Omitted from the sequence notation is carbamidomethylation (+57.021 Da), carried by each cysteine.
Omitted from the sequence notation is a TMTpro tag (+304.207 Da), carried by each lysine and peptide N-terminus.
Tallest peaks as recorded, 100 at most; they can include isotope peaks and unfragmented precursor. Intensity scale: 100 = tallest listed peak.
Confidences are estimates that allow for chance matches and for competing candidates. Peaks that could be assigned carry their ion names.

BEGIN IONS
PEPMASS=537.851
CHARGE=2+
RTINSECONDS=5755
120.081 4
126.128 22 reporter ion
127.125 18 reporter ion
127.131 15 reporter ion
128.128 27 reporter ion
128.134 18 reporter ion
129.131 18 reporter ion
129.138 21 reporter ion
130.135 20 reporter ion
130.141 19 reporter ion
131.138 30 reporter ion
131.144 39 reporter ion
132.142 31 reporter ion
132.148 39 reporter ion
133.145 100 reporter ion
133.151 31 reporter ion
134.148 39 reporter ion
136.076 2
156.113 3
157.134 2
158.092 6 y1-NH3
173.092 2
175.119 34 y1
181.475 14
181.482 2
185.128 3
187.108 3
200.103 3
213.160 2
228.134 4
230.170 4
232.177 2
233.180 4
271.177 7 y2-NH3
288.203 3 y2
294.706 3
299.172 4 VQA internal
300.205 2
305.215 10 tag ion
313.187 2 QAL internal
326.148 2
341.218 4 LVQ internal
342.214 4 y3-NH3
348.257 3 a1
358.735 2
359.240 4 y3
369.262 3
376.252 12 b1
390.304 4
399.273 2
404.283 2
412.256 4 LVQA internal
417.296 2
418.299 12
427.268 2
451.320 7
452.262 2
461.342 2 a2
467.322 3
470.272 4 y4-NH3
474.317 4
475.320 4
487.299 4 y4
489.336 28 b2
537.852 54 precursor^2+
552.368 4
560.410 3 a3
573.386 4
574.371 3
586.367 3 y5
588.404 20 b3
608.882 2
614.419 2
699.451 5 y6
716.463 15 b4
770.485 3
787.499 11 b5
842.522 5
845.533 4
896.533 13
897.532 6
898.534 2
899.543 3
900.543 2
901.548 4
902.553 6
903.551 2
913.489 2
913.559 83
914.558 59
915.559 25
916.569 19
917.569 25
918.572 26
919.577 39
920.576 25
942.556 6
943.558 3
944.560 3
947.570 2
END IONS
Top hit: ALVQALR (confident)
Mods: only the fixed ones; Elemental formula: C42[13C]7H88N12[15N]2O12; Calculated monoisotopic mass: 1073.6882 Da; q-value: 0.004; Order taken from the database: none

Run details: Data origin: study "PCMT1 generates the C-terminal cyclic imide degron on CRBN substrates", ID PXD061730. Organisms in this study: Homo sapiens and Mus musculus. Sample details: run type: fraction series; material: hippocampus; tmt channels: wild type and Crbn knockout mice (4 each); fraction: 4. Proteolysis was carried out with trypsin. Data were collected with HCD fragmentation on Orbitrap Eclipse.